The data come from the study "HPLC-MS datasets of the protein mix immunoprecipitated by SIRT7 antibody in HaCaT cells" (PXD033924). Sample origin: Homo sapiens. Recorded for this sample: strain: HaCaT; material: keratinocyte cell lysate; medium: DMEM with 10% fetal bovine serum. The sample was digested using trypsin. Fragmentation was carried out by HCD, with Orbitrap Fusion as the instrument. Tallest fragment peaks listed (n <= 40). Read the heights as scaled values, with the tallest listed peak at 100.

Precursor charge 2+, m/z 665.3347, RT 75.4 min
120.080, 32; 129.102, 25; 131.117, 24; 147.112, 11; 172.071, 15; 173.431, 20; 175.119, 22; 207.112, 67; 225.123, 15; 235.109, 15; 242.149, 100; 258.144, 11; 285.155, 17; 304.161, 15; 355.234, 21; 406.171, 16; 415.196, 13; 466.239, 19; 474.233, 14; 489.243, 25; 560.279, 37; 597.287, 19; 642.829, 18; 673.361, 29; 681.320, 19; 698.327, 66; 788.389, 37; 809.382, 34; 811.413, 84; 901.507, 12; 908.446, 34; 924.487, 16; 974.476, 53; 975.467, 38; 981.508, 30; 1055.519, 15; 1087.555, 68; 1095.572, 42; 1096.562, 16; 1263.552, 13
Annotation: 175.119 y1, 466.239 y3, 597.287 y4, 698.327 y5, 811.413 y6, 924.487 y7, 981.508 y8, 1095.572 y9, 235.109 b2, 406.171 b4, 207.112 a2, 285.155 NGL internal, 120.080 immonium F
Interpretation: SFNGLLTMYQR - almost certain
Modified residues: none
Formula: C59H92N16O17S
Theoretical neutral mass: 1328.6547 Da
Error: +0.1 ppm
Intensity explained: 38%
Bond coverage: 8 of 10
Precursor neutral mass: 1328.655 Da
Order not fixed by the main ion series: S1-F2, Y9-Q10
Probably co-isolated: LQLWDIAGQER [z=2] - 242.149 b2, 304.161 y2, 355.234 b3, 489.243 y4, 560.279 y5, 673.361 y6, 788.389 y7, 1087.555 y9